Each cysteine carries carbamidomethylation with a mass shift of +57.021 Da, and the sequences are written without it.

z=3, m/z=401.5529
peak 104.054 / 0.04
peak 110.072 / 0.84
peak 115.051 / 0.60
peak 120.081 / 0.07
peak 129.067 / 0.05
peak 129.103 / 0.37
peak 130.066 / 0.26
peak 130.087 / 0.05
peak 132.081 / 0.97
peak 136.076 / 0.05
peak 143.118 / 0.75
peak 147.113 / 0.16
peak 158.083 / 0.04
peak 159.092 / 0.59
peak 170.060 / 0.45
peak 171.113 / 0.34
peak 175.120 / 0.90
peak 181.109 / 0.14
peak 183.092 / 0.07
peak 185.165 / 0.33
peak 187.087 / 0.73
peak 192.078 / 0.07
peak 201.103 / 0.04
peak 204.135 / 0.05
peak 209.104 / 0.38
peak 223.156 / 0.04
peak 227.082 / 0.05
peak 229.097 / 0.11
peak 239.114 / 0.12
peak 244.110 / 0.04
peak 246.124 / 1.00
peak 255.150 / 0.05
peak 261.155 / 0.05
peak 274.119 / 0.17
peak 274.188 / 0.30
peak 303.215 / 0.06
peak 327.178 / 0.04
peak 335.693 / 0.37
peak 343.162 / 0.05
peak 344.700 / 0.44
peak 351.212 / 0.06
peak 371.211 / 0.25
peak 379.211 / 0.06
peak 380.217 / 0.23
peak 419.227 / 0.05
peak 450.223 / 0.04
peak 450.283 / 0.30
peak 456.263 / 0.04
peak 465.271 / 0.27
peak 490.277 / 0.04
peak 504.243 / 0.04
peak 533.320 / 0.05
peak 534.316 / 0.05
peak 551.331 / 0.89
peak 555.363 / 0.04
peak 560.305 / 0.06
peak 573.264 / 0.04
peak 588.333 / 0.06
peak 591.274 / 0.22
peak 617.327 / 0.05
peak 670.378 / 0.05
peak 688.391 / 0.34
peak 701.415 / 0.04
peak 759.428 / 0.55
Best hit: SWGIAHTFKR - 99%
Monoisotopic mass: 1201.6356 Da
Cleavages seen: 7 of 9
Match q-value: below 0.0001
Species: Neurospora crassa
Stretches of unproven order: S1-W2, G3-I4
Matched peaks:
175.120: y1+
303.215: y2+
450.283: y3+
551.331: y4+
688.391: y5+
344.700: y5++
759.428: y6+
380.217: y6++
465.271: y8++
274.119: b2+
533.320: y4-H2O+
670.378: y5-H2O+
335.693: y5-H2O++
371.211: y6-H2O++
456.263: y8-H2O++
246.124: a2+
143.118: internal GI-CO
171.113: internal GI
181.109: internal AH-CO
209.104: internal AH
239.114: internal HT
244.110: internal WG
379.211: internal GIAH
110.072: imm(H)
120.081: imm(F)
159.092: imm(W)

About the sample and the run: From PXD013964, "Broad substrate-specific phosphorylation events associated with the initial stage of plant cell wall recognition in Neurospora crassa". The sample was obtained from Neurospora crassa. Experimental condition: strain: FGSC 2489; genotype: wild type; medium: Vogel's salts, pre-grown on 2% sucrose; treatment: D-xylose; dose: 2 mM; time: 2 minute. Digestion enzyme: trypsin. Measured on Q Exactive.